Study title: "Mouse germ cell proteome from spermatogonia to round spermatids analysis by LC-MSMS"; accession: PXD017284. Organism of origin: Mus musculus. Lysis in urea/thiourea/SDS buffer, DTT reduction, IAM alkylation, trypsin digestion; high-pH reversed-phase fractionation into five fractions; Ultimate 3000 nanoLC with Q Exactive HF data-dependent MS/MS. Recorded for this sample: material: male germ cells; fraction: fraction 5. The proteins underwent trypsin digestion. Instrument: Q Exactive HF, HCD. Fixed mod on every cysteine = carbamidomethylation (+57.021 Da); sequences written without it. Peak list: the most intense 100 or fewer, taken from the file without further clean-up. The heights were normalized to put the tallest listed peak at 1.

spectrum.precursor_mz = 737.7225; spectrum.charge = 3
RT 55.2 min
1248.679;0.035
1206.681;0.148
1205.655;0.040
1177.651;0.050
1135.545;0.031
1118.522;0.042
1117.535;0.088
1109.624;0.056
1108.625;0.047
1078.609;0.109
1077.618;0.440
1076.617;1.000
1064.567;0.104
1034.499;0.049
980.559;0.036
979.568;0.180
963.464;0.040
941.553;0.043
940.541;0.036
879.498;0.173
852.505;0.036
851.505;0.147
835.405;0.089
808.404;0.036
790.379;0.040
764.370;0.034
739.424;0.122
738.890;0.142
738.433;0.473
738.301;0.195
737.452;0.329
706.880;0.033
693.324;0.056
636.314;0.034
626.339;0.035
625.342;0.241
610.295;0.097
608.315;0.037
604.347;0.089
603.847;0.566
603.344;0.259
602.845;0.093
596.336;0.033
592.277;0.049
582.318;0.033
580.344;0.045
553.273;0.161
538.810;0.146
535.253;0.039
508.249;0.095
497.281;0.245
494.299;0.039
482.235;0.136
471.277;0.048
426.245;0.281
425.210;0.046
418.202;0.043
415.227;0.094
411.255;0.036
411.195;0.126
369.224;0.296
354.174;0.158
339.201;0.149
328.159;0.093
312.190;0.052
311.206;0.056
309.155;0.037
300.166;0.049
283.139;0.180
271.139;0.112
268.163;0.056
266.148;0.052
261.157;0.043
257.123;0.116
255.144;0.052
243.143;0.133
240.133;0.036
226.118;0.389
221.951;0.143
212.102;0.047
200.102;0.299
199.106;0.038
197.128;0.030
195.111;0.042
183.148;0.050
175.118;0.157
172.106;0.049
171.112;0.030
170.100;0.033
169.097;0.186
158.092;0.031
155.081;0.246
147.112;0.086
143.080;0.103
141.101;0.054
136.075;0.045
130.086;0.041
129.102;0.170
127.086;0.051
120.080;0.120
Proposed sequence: AAGAGPGAGPQQATPGALLQAGPPR (prob. 99%)
Calculated monoisotopic mass: 2210.1556 Da
Intensity explained: 58%
Cleavages seen: 19 of 24
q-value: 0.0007
Measured neutral mass: 2210.146 Da
Stretches of unproven order: P10-Q11, G16-A17
Identified fragments:
1076.617 → y11
1077.618 → y11 isotope
226.118 → int PQ
200.102 → b3
369.224 → y3
426.245 → y4
155.081 → int GP
497.281 → y5
625.342 → y6
283.139 → int GPQ
979.568 → y10
553.273 → b8
354.174 → int PQQ
175.118 → y1
339.201 → int PGAL
851.505 → y8
538.810 → y11++
482.235 → b7
243.143 → a4
411.195 → int GPQQ
257.123 → int QQ
271.139 → b4
143.080 → b2
610.295 → b9
508.249 → int PGAGPQ
328.159 → b5
835.405 → b11
1117.535 → b14-H2O
255.144 → y2-NH3
127.086 → int GP-CO
1177.651 → y12
300.166 → a5
592.277 → b9-H2O
172.106 → a3
1034.499 → b13
212.102 → int GPG
425.210 → b6
580.344 → int PGALLQ
1118.522 → b14-NH3
195.111 → int PP
963.464 → b12
535.253 → b8-H2O
199.106 → int TP
608.315 → y6-NH3
852.505 → y8 isotope
626.339 → y6 isotope
158.092 → y1-NH3
1135.545 → b14
171.112 → int TP-CO